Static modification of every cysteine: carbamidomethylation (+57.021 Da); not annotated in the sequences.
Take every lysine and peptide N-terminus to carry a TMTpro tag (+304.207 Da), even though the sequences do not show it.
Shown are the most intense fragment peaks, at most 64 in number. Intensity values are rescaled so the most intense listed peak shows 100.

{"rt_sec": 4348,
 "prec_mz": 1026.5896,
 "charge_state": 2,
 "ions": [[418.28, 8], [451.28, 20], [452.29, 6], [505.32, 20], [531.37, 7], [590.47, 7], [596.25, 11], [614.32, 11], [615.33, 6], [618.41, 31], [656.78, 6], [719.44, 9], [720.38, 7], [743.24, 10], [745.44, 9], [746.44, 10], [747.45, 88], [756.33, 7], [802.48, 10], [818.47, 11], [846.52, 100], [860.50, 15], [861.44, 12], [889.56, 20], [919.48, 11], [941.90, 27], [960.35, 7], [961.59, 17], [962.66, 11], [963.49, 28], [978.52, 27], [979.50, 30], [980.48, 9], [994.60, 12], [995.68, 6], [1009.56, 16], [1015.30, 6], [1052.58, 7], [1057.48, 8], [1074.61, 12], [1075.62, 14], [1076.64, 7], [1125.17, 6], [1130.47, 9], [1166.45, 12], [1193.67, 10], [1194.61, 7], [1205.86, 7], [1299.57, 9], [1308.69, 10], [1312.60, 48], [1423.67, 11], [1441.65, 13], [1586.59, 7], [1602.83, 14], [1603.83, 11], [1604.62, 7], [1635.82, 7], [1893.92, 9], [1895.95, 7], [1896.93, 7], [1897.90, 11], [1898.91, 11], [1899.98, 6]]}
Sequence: ILVDDTLPSEVDK (0.90)
Modified residues: only the fixed ones | Chemical formula: C79[13C]14H156N16[15N]4O30 | Matched intensity: 14% | Bond coverage: 7 of 12 | Species: Homo sapiens | Precursor neutral mass: 2051.165 Da | Termini: one end was not made by the enzyme | Residues the ladder does not order: V3-D4, P8-D12
What each peak is: 418.28 [b1], 451.28 [y1], 452.29 [y1 13C], 531.37 [b2], 745.44 [b4], 860.50 [b5], 961.59 [b6], 962.66 [b6 13C], 978.52 [y6], 1074.61 [b7]

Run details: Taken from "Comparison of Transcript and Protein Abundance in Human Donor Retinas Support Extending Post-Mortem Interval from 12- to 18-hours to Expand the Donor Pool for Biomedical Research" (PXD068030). Sample species: Homo sapiens. The study tested whether extending the post-mortem interval from 12 to 18 hours changes transcript and protein abundance in human donor retinas. Paired eyes from 7 donors were used: the right eye retina was preserved at 12 hours and the left eye at 18 hours. Proteins were measured by TMTpro 16-plex quantitative proteomics, with all samples in one multiplex split into high-pH fractions. Recorded for this sample: material: retina (macular punch inferior to fovea); mixed in multiplex: post-mortem interval 12 h and 18 h, 7 donors; fraction: high pH fraction 22% acetonitrile. Enzyme: trypsin. Which instrument and fragmentation? Orbitrap Eclipse and CID. Fragments were measured at unit resolution, so match them within 0.5 m/z.